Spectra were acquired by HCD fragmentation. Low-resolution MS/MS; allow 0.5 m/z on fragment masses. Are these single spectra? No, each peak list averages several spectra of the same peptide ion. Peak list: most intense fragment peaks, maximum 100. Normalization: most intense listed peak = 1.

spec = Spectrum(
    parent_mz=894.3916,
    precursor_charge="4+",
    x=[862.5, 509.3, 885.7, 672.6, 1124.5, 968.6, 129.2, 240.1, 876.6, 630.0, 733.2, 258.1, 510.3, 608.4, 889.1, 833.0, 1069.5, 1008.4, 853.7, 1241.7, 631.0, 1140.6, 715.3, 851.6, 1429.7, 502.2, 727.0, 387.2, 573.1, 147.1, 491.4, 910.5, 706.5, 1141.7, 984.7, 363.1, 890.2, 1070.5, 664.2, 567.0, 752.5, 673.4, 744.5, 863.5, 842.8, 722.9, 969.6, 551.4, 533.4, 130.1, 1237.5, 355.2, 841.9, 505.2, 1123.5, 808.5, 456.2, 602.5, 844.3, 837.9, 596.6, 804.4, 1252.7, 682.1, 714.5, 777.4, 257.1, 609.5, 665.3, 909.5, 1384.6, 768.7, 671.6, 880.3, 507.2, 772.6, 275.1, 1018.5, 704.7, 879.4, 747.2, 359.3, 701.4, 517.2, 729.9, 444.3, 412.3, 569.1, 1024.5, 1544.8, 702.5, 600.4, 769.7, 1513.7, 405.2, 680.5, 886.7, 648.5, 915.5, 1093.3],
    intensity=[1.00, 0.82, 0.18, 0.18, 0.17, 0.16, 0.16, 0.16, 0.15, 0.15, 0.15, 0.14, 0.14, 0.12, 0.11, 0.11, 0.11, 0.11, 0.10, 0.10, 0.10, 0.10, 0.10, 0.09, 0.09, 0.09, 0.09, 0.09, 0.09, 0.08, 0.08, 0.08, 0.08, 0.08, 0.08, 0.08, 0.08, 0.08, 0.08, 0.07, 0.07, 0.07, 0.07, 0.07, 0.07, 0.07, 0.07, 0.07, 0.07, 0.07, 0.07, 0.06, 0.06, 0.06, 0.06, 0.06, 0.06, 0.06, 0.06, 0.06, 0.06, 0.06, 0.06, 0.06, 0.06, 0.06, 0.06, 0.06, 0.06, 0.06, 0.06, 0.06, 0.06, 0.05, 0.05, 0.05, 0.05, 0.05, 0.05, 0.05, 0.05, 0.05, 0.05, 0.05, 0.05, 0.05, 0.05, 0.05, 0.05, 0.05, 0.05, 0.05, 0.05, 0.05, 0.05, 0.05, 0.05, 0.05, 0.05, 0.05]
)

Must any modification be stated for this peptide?
Yes (carbamidomethylation on C18 and carbamidomethylation on C25).

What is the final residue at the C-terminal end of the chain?
That is lysine (K).

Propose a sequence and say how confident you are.
EQFDAQIHGQSNDTEVAC[Carbamidomethyl]DSTTATC[Carbamidomethyl]EAVPGHAK [99%]

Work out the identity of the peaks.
{"147.1": "y1+", "355.2": "y3+", "412.3": "y4+", "509.3": "y5+", "608.4": "y6+", "808.5": "y8+", "968.6": "y9+", "1069.5": "y10+", "1140.6": "y11+", "1241.7": "y12+", "1429.7": "y14+", "1544.8": "y15+", "258.1": "b2+", "405.2": "b3+", "129.2": "y1-H2O+", "491.4": "y5-H2O+", "240.1": "b2-H2O+", "387.2": "b3-H2O+", "502.2": "b4-H2O+", "701.4": "b6-H2O+", "727.0": "b13-H2O++", "510.3": "y5+ 13C", "609.5": "y6+ 13C", "1070.5": "y10+ 13C", "1141.7": "y11+ 13C"}

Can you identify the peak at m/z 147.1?
m/z 147.1 is y1+: the last residue (K), charge 1+.

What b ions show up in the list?
b2 and b3.

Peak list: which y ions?
y1, y3, y4, y5, y6, y8, y9, y10, y11, y12, y14 and y15.